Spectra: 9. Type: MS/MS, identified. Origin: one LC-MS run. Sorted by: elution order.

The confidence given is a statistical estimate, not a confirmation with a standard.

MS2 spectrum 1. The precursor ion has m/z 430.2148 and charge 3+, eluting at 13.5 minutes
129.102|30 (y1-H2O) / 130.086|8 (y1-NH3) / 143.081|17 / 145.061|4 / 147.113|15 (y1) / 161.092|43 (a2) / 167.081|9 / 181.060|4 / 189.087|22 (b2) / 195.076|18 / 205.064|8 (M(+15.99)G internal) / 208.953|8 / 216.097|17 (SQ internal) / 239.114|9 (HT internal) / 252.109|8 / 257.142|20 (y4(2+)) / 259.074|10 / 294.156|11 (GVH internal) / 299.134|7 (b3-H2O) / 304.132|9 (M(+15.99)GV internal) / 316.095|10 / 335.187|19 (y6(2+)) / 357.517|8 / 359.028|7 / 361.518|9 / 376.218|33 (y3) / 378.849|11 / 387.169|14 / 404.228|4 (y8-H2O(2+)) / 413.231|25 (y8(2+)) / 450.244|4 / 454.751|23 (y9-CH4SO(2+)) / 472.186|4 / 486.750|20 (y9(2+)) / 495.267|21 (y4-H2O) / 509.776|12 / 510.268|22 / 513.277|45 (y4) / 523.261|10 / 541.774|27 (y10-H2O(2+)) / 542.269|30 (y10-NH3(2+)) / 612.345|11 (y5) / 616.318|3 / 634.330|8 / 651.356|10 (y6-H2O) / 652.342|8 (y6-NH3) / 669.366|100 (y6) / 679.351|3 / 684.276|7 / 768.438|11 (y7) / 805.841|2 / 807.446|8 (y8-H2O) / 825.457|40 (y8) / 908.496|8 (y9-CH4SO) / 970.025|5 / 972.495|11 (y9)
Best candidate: TSQM(+15.99)GVGVHTQK
Conf.: 99%

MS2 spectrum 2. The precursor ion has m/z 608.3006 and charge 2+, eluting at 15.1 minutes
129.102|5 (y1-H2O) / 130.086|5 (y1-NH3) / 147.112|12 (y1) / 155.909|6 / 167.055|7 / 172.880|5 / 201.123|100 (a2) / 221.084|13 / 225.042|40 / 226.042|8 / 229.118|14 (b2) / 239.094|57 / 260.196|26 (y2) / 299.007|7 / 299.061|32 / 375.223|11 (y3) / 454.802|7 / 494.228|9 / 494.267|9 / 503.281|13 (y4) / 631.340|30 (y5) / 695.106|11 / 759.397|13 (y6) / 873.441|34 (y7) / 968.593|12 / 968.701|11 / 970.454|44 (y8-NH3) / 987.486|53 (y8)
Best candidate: DINNQQQDIK
Conf.: 99%

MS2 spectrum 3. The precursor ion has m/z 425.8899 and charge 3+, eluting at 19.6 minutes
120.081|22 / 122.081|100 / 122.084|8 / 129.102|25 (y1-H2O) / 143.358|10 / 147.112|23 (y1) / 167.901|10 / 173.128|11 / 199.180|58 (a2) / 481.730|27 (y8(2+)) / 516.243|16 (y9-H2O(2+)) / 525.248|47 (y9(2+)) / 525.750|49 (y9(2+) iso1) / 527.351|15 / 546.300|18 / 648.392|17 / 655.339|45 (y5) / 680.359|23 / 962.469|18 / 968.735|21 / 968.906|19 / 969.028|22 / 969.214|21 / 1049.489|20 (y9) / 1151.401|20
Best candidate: LLSGSYHELEK
Conf.: 90%

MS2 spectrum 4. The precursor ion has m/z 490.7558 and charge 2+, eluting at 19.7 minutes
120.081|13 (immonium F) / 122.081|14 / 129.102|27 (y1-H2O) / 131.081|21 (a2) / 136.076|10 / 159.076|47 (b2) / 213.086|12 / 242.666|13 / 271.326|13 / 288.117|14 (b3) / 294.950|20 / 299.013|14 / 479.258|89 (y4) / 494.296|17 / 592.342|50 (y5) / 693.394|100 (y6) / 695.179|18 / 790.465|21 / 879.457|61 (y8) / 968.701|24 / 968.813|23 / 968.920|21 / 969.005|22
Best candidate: TGETIGQFK
Conf.: 99%

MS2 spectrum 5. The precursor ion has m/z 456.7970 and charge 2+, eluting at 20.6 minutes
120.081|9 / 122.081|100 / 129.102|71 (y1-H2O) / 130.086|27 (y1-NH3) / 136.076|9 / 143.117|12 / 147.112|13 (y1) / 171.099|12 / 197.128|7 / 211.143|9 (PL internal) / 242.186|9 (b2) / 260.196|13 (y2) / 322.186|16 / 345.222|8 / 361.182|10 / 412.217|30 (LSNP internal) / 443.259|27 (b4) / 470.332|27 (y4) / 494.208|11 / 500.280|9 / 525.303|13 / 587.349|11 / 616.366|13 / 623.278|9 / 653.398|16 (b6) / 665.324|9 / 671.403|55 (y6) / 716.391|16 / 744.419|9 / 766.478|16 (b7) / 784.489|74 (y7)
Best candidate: KLSNPLIK
Conf.: 99%

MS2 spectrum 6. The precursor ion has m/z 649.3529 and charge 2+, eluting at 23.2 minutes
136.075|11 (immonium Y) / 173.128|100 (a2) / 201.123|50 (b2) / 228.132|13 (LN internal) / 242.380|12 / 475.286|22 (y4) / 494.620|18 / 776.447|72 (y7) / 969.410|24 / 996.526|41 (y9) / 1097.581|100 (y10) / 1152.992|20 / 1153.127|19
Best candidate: TVTGYSTLNITK
Conf.: 90%

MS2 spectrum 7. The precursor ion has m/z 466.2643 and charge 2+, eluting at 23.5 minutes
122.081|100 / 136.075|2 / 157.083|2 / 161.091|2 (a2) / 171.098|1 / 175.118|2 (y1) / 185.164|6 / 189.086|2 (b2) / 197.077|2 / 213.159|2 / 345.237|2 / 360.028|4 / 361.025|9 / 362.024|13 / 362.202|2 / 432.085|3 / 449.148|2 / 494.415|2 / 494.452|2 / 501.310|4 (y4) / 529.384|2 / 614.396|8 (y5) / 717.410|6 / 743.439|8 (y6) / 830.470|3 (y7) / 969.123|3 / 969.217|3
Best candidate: TSELNLVR
Conf.: 90%

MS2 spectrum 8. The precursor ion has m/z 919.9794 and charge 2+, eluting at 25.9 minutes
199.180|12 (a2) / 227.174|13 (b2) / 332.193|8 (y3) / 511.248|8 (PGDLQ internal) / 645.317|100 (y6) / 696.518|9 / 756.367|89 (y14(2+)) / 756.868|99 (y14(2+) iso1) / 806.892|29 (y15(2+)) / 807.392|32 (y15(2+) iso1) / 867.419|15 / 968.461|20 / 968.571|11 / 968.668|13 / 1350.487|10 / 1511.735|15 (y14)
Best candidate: IITPGDLQDQIPSENAK
Conf.: 90%

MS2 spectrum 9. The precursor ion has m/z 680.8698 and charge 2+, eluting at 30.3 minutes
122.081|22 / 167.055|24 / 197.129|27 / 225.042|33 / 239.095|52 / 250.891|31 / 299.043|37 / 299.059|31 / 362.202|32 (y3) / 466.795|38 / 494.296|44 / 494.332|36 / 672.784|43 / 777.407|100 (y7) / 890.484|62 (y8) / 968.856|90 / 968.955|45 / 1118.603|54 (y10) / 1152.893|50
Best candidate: EIDILNSLTSQK
Conf.: 90%

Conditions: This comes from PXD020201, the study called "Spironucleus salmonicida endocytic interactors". The sample originates from Spironucleus salmonicida. Sample details: extract: native anti-HA co-immunoprecipitation eluate. Proteins were proteolysed with trypsin. Recorded on Orbitrap Fusion Lumos.